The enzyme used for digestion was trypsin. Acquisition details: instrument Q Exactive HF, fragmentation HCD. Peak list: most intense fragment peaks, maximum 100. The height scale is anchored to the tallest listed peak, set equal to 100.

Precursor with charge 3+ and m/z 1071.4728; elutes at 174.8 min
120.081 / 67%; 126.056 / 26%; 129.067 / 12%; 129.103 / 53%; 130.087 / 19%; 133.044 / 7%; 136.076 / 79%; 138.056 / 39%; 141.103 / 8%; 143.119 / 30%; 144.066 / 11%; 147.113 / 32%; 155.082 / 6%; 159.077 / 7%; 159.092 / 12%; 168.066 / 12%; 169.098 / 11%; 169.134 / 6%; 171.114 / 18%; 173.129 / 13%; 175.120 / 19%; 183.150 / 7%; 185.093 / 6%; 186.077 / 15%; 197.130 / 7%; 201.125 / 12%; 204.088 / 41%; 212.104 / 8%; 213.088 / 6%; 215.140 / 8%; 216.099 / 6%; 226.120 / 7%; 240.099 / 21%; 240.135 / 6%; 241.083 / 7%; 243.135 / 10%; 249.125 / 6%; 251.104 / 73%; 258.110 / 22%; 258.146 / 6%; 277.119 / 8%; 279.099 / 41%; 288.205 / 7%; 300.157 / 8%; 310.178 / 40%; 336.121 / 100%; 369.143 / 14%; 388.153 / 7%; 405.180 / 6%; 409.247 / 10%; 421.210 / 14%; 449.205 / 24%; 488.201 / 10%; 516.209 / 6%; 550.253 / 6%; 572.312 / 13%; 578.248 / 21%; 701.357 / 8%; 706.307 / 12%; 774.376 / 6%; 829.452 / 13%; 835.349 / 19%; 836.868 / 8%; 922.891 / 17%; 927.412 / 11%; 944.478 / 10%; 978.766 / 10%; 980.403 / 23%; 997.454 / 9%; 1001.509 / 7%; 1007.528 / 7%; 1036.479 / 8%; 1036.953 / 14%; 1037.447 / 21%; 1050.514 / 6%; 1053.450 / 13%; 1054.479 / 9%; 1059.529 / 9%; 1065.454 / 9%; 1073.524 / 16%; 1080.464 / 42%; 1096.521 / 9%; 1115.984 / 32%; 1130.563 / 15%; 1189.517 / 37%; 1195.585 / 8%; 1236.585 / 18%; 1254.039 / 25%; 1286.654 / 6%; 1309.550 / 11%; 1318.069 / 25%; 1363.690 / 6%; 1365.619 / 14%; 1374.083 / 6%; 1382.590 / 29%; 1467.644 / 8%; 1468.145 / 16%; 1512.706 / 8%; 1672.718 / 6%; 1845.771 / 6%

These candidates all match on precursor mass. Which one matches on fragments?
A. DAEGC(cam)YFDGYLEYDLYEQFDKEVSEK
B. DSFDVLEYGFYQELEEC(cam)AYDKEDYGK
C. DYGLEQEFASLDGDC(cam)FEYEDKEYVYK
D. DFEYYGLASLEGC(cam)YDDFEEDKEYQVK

Pick C, DYGLEQEFASLDGDC(cam)FEYEDKEYVYK.

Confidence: very strong
Peak labels: 120.081 = imm. F, 129.103 = y1-H2O, 130.087 = y1-NH3, 133.044 = imm. C(cam), 136.076 = imm. Y, 143.119 = internal-GL-CO, 147.113 = y1, 159.077 = internal-AS, 171.114 = internal-GL, 173.129 = internal-SL-CO, 201.125 = internal-SL, 215.140 = internal-LE-CO, 240.099 = internal-EQ-H2O, 240.135 = internal-KE-H2O, 243.135 = internal-LE, 249.125 = internal-EF-CO, 251.104 = a2, 258.110 = internal-EQ, 258.146 = internal-KE, 277.119 = internal-EF, 279.099 = b2, 300.157 = internal-GLE, 310.178 = y2, 336.121 = b3, 405.180 = internal-QEF, 409.247 = y3, 421.210 = a4, 449.205 = b4, 550.253 = a5, 572.312 = y4, 578.248 = b5, 701.357 = y5, 706.307 = b6, 829.452 = y6, 835.349 = b7, 836.868 = y12 2+, 922.891 = y14 2+, 944.478 = y7, 978.766 = y24 3+, 980.403 = y15 2+, 1036.953 = y16 2+, 1037.447 = y16 2+ iso1, 1053.450 = b9, 1065.454 = parent-H2O 3+, 1073.524 = y8, 1080.464 = y17 2+, 1115.984 = y18 2+, 1189.517 = y19 2+, 1236.585 = y9, 1254.039 = y20 2+, 1309.550 = y21-NH3 2+, 1318.069 = y21 2+, 1365.619 = y10, 1374.083 = y22-NH3 2+, 1382.590 = y22 2+, 1467.644 = y24 2+, 1468.145 = y24 2+ iso1, 1512.706 = y11, 1672.718 = y12